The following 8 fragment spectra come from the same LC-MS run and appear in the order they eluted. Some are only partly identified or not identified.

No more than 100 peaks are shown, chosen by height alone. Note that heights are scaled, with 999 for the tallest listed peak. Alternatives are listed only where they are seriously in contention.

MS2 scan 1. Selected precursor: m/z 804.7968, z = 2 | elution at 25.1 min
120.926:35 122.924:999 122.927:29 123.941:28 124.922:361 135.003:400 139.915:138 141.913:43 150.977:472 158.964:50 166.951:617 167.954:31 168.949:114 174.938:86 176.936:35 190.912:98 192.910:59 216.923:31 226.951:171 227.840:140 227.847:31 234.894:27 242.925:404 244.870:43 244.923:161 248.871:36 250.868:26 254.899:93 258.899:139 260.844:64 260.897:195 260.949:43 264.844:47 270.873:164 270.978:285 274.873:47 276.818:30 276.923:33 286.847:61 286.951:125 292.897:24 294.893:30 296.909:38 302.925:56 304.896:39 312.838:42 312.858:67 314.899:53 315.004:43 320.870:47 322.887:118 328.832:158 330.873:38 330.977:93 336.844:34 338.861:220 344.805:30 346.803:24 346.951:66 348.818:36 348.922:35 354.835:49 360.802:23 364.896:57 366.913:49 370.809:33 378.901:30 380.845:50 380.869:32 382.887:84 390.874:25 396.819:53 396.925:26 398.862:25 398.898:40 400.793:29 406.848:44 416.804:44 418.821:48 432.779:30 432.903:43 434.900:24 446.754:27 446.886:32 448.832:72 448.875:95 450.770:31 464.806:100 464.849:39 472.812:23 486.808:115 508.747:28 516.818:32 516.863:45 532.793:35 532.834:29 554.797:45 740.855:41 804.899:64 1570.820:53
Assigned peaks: no assignments
Leading candidate: unknown
Measured neutral mass: 1607.579 Da

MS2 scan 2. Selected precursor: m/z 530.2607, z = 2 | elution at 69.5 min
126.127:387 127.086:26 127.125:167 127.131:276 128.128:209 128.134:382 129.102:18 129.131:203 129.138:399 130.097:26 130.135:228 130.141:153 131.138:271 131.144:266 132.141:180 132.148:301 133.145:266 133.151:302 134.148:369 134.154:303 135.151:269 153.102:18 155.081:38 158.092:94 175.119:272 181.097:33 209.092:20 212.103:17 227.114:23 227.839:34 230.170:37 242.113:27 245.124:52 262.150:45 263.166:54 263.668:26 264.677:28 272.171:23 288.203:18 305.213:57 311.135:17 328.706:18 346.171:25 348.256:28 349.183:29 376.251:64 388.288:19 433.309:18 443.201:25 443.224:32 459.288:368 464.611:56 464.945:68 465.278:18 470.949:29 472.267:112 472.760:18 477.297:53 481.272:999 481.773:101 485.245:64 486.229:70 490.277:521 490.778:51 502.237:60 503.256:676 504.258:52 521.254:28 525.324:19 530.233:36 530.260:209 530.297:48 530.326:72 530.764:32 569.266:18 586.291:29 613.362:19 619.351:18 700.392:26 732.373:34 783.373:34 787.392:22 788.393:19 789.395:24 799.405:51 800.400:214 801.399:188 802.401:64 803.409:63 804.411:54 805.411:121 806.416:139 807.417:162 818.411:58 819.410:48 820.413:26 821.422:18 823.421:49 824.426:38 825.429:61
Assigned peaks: {"126.127": "tag reporter", "127.086": "int(PG-CO)", "127.125": "tag reporter", "127.131": "tag reporter", "128.128": "tag reporter", "128.134": "tag reporter", "129.131": "tag reporter", "129.138": "tag reporter", "130.135": "tag reporter", "130.141": "tag reporter", "131.138": "tag reporter", "131.144": "tag reporter", "132.141": "tag reporter", "132.148": "tag reporter", "133.145": "tag reporter", "133.151": "tag reporter", "134.148": "tag reporter", "134.154": "tag reporter", "135.151": "tag reporter", "155.081": "int(PG)", "158.092": "y1-NH3", "175.119": "y1", "242.113": "int(PGS)", "245.124": "y2-NH3", "262.150": "y2", "305.213": "whole tag", "348.256": "a1", "349.183": "y3", "376.251": "b1", "459.288": "b2-H3PO4", "481.272": "p-H3PO4++", "481.773": "p-H3PO4++ 13C", "485.245": "y5-H2O", "486.229": "y5-NH3", "503.256": "y5", "504.258": "y5 13C", "521.254": "p-H2O++", "530.260": "p++", "530.764": "p++ 13C", "586.291": "y6-H3PO4", "613.362": "b4-H3PO4", "700.392": "b5-H3PO4"}
Leading candidate: [+304.2071]-AT[+79.9663]PGSSR
Confidence: fairly confident
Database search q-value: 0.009
Measured neutral mass: 1058.507 Da

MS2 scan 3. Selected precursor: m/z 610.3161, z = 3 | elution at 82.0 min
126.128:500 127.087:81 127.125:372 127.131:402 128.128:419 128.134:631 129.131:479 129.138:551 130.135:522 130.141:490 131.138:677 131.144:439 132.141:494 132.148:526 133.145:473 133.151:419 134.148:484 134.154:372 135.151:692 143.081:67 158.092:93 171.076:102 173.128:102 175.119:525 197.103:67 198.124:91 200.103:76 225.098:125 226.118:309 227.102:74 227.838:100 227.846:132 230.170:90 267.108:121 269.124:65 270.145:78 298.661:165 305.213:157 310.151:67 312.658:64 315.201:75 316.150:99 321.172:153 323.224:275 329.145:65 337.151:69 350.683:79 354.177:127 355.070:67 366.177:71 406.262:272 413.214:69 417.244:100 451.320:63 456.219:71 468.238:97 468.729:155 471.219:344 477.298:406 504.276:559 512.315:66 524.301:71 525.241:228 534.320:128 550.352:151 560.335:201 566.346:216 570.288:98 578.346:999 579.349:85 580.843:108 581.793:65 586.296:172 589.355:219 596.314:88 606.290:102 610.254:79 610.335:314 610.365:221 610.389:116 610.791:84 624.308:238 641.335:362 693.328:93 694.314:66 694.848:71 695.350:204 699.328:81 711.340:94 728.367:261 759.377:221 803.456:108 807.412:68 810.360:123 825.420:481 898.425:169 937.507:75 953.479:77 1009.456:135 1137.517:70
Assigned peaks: no assignments
Leading candidate: unknown
Measured neutral mass: 1827.926 Da

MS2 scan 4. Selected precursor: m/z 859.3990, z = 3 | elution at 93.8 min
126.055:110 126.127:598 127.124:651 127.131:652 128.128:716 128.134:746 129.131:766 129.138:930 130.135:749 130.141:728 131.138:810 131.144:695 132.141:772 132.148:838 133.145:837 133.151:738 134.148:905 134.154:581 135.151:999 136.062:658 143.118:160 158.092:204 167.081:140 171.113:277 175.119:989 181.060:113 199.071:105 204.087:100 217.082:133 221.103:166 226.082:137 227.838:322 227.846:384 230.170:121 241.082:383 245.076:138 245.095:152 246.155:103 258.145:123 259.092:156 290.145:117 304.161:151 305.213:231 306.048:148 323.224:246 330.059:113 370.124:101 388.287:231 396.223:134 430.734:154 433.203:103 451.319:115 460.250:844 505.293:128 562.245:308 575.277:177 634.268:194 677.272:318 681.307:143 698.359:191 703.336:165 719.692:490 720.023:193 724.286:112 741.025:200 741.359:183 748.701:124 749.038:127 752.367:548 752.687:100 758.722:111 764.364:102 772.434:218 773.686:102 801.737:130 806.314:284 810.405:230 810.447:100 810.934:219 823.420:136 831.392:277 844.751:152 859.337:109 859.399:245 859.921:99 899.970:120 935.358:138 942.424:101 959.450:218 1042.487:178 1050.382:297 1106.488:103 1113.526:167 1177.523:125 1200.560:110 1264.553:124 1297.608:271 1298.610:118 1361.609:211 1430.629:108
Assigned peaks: no assignments
Leading candidate: unidentified
Measured neutral mass: 2575.175 Da

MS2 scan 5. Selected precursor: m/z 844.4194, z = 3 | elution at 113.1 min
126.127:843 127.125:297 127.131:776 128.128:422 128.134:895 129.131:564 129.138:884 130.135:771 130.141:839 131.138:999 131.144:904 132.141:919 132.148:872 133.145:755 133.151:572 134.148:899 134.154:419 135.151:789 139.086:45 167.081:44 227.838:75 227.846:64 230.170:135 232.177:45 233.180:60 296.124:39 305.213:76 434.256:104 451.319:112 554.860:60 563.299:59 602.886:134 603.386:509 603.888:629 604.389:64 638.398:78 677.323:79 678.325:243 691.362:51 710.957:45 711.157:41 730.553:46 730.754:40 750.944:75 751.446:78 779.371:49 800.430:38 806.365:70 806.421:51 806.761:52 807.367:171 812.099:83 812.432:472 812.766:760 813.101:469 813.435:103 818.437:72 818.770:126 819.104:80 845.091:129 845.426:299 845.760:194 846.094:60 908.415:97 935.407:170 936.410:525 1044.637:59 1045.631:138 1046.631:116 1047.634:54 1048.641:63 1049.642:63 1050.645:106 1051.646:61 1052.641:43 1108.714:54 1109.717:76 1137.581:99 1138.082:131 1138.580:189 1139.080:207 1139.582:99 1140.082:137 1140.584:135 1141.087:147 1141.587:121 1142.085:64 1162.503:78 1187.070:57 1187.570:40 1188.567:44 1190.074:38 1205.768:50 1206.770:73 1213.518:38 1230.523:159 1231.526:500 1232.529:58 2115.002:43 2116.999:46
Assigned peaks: no assignments
Leading candidate: unidentified
Measured neutral mass: 2530.236 Da

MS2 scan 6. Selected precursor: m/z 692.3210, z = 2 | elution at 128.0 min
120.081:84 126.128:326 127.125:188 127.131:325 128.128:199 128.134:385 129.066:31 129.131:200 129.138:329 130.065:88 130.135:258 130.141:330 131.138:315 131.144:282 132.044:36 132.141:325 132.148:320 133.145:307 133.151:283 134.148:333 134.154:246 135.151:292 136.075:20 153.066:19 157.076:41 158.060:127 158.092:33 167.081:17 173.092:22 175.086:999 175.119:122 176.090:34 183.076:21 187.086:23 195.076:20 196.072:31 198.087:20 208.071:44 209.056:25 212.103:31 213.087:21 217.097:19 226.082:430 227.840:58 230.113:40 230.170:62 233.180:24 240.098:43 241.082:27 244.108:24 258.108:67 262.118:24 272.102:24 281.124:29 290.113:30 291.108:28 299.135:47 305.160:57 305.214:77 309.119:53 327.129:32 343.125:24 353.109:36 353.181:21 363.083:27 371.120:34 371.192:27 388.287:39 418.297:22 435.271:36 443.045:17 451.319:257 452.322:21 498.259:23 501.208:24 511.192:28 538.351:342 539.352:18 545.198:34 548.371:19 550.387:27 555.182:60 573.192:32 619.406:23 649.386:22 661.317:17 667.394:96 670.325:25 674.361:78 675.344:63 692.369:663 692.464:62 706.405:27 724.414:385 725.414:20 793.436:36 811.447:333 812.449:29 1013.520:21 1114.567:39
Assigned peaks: {"126.128": "tag reporter", "127.125": "tag reporter", "127.131": "tag reporter", "128.128": "tag reporter", "128.134": "tag reporter", "129.131": "tag reporter", "129.138": "tag reporter", "130.135": "tag reporter", "130.141": "tag reporter", "131.138": "tag reporter", "131.144": "tag reporter", "132.141": "tag reporter", "132.148": "tag reporter", "133.145": "tag reporter", "133.151": "tag reporter", "134.148": "tag reporter", "134.154": "tag reporter", "135.151": "tag reporter", "136.075": "imm Y", "305.214": "whole tag", "451.319": "y1", "452.322": "y1 13C", "545.198": "a4", "555.182": "b4-H2O", "573.192": "b4", "649.386": "y3-H2O", "667.394": "y3", "706.405": "y4-H2O", "724.414": "y4", "725.414": "y4 13C", "793.436": "y5-H2O", "811.447": "y5", "812.449": "y5 13C"}
Leading candidate: [+42.0106]-YS[+79.9663]TVSGSEK[+304.2071]
Confidence: doubtful
Not ruled out: [+42.0106]-YST[+79.9663]VSGSEK[+304.2071] (doubtful)
Measured neutral mass: 1382.627 Da

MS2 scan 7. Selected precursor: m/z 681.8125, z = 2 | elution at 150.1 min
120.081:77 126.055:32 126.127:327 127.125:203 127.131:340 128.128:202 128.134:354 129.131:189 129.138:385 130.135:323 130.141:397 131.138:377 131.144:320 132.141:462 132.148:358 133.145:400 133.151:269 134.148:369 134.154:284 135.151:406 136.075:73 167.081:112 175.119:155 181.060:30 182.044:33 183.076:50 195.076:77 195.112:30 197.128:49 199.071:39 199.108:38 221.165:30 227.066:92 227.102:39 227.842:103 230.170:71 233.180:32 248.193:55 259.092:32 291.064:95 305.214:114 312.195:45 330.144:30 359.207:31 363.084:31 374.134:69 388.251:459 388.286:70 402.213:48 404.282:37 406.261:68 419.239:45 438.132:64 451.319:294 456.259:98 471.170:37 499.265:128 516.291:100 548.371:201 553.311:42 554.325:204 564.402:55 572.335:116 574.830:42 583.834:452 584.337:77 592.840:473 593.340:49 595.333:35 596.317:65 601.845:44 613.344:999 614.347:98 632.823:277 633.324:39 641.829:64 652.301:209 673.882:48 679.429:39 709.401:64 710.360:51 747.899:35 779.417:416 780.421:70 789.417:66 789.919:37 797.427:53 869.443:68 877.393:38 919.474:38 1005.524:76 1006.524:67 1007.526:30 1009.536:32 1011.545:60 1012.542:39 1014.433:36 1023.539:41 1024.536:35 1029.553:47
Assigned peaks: {"120.081": "imm F", "126.127": "tag reporter", "127.125": "tag reporter", "127.131": "tag reporter", "128.128": "tag reporter", "128.134": "tag reporter", "129.131": "tag reporter", "129.138": "tag reporter", "130.135": "tag reporter", "130.141": "tag reporter", "131.138": "tag reporter", "131.144": "tag reporter", "132.141": "tag reporter", "132.148": "tag reporter", "133.145": "tag reporter", "133.151": "tag reporter", "134.148": "tag reporter", "134.154": "tag reporter", "135.151": "tag reporter", "175.119": "y1", "305.214": "whole tag", "402.213": "y3-NH3", "419.239": "y3", "499.265": "y4-NH3", "516.291": "y4", "596.317": "y5-NH3", "613.344": "y5", "614.347": "y5 13C", "632.823": "p-H3PO4++", "633.324": "p-H3PO4++ 13C", "652.301": "b3-H3PO4", "779.417": "y7-H3PO4", "780.421": "y7-H3PO4 13C", "877.393": "y7"}
Leading candidate: [+304.2071]-T[+79.9663]PS[+79.9663]PPPFR
Confidence: leaning
Measured neutral mass: 1361.610 Da

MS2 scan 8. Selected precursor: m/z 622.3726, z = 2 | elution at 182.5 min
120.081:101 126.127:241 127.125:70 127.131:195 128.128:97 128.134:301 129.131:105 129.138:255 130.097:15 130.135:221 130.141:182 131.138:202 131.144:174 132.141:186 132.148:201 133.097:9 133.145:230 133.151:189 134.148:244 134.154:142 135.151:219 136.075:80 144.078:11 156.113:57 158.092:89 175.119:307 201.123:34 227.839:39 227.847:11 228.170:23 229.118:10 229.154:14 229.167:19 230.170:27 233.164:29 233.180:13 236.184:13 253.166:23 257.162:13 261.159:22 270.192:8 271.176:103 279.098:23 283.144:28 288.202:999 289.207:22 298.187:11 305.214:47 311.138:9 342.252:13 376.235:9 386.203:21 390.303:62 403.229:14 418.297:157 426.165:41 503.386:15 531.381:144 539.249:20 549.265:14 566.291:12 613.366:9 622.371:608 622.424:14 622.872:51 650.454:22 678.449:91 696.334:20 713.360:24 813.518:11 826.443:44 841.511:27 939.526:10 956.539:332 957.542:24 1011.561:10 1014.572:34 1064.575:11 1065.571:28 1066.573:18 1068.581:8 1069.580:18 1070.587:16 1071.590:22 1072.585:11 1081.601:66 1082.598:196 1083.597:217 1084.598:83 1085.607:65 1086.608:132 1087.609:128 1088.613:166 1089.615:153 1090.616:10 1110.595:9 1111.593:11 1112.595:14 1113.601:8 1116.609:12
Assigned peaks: {"120.081": "imm F", "126.127": "tag reporter", "127.125": "tag reporter", "127.131": "tag reporter", "128.128": "tag reporter", "128.134": "tag reporter", "129.131": "tag reporter", "129.138": "tag reporter", "130.135": "tag reporter", "130.141": "tag reporter", "131.138": "tag reporter", "131.144": "tag reporter", "132.141": "tag reporter", "132.148": "tag reporter", "133.145": "tag reporter", "133.151": "tag reporter", "134.148": "tag reporter", "134.154": "tag reporter", "135.151": "tag reporter", "136.075": "imm Y", "158.092": "y1-NH3", "175.119": "y1", "201.123": "int(DL-CO)", "229.118": "int(DL)", "233.164": "int(IF-CO)", "261.159": "int(IF)", "270.192": "y2-H2O", "271.176": "y2-NH3", "279.098": "int(YD)", "283.144": "int(FY-CO)", "288.202": "y2", "289.207": "y2 13C", "305.214": "whole tag", "311.138": "int(FY)", "386.203": "y3-NH3", "390.303": "a1", "403.229": "y3", "418.297": "b1", "426.165": "int(FYD)", "503.386": "a2", "531.381": "b2", "539.249": "int(IFYD)", "549.265": "y4-NH3", "566.291": "y4", "613.366": "p-H2O++", "622.371": "p++", "622.872": "p++ 13C", "650.454": "a3", "678.449": "b3", "696.334": "y5-NH3", "713.360": "y5", "813.518": "a4", "826.443": "y6", "841.511": "b4", "956.539": "b5", "957.542": "b5 13C"}
Leading candidate: [+304.2071]-LIFYDLR
Confidence: tentative
Not ruled out: [+304.2071]-LLFYDIR (tentative)
Measured neutral mass: 1242.731 Da

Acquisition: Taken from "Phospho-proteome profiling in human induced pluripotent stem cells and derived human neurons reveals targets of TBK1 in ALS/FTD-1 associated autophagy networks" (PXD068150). Sample origin: Homo sapiens. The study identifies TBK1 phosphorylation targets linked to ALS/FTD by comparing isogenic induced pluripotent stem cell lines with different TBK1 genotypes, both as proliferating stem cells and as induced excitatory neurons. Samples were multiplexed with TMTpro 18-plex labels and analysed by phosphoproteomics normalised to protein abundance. Recorded for this sample: method: TMTpro 18-plex, Orbitrap HCD MS2. The protease here was trypsin. Fragmentation technique: HCD.